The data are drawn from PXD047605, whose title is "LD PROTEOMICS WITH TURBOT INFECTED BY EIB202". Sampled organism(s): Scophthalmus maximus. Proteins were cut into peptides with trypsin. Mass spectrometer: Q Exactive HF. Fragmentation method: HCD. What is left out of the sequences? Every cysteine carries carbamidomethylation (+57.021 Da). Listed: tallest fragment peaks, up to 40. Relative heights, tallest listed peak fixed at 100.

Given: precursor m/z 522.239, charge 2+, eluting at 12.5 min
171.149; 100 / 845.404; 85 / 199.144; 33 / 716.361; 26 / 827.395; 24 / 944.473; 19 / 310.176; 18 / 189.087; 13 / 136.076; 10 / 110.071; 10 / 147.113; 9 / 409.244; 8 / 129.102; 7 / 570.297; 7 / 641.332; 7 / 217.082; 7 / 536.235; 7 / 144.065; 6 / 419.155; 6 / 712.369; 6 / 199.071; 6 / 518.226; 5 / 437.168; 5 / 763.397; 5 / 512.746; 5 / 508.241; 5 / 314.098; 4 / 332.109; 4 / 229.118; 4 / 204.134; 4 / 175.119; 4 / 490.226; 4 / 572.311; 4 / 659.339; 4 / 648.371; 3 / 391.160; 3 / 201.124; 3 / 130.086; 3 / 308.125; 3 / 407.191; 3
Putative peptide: DTDAAYM(ox)IK - almost certain, 99%
Theoretical neutral mass: 1042.4641 Da
Explained intensity: 24%
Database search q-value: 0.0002
Residues whose order the peaks leave open: D1-T2, Y6-I8
Fragment matches: 129.102 (y1-H2O), 130.086 (y1-NH3), 136.076 (immonium Y), 147.113 (y1), 189.087 (a2), 199.071 (b2-H2O), 217.082 (b2), 314.098 (b3-H2O), 332.109 (b3), 570.297 (y4), 641.332 (y5), 648.371 (y6-CH4SO), 712.369 (y6), 763.397 (y7-CH4SO), 827.395 (y7)